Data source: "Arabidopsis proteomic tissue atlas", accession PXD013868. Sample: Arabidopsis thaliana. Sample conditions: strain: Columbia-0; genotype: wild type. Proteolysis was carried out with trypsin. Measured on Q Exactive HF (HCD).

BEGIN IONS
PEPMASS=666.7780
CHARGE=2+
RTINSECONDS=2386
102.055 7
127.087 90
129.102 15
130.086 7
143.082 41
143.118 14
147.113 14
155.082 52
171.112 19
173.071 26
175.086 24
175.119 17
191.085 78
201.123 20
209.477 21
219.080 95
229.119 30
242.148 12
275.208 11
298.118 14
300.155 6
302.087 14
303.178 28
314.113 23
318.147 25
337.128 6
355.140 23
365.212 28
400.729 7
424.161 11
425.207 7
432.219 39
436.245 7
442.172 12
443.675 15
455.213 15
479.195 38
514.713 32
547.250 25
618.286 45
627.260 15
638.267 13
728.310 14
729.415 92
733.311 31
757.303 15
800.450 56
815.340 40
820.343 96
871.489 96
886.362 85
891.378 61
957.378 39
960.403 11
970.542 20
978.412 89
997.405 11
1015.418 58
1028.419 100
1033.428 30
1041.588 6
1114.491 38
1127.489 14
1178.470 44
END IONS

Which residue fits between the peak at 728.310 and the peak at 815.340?
Between the peaks lies a gap of 87.030, matching serine (S), for which the residue mass is 87.032.

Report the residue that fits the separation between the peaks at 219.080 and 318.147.
That is a gap of 99.067, so it matches valine (V) (residue mass 99.068).

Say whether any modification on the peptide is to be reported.
No modifications to list.

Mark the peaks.
147.11 is y1, 425.21 is y3, 627.26 is y5, 728.31 is y6, 815.34 is y7, 1015.42 is y9, 1114.49 is y10, 219.08 is b2, 318.15 is b3, 129.10 is y1-H2O, 130.09 is y1-NH3, 997.41 is y9-H2O, 191.09 is a2, 300.16 is int VEA, 102.06 is immonium E

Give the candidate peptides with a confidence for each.
SMVEASTSDYDK
Confidence: 90%